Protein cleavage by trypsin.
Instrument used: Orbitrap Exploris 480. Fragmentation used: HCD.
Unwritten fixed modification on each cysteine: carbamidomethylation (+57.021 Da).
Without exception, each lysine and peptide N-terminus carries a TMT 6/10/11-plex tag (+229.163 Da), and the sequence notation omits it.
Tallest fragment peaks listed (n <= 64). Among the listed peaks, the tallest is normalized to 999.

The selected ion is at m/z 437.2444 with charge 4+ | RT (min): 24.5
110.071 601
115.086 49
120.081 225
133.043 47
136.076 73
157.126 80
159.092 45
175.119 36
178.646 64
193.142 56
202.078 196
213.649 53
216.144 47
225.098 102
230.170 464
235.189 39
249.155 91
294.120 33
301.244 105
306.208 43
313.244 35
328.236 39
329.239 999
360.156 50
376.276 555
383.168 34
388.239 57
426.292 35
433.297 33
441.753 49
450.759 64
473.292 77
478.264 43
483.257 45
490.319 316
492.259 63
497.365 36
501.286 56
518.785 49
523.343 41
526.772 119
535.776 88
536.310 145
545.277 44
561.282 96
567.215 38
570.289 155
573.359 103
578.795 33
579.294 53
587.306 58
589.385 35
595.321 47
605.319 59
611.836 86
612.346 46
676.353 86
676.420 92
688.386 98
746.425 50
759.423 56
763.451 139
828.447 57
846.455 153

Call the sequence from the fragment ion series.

For precursor m/z 437.2444 and charge 4+: neutral mass 1744.948 Da.

y series, read from the C-terminus, starting from water plus a proton (19.018):
y1 376.276: +357.258 = K(+229.16)
y2 490.319: +114.043 = N
y3 589.385: +99.066 = V
y4 676.420: +87.035 = S
y5 763.451: +87.031 = S
Delta (MH+ - last y): 982.50 = an unread stretch

b fragments, read from the N-terminus, starting with one proton (1.007):
b1 329.239: +328.232 = V with the terminal +229.16
b2 426.292: +97.053 = P
b3 573.359: +147.067 = F
b4 688.386: +115.027 = D
b5 759.423: +71.037 = A
b6 846.455: +87.032 = S

Given the precursor mass, the b ion at 846.455 and the y ion at 763.451 break bonds that are 137.06 apart: H

The peptide comes out as VPFDASHSSVNK, calculated mass 1744.951 Da.

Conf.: 99%
What each peak is: {"imm(H)": 110.07, "imm(F)": 120.08, "SH internal": 225.10, "intact tag": 230.17, "a1": 301.24, "b1": 329.24, "PFD internal": 360.16, "y1": 376.28, "ASHS internal": 383.17, "b2": 426.29, "y6-H2O^2": 441.75, "y6^2": 450.76, "y2-NH3": 473.29, "b7-H2O^2": 483.26, "y2": 490.32, "b7^2": 492.26, "b8-H2O^2": 526.77, "b8^2": 535.78, "b9-H2O^2": 570.29, "b3": 573.36, "y9-NH3^2": 578.80, "b9^2": 579.29, "y9^2": 587.31, "y3": 589.39, "y4": 676.42, "b4": 688.39, "y5-NH3": 746.43, "b5": 759.42, "y5": 763.45, "b6-H2O": 828.45, "b6": 846.46}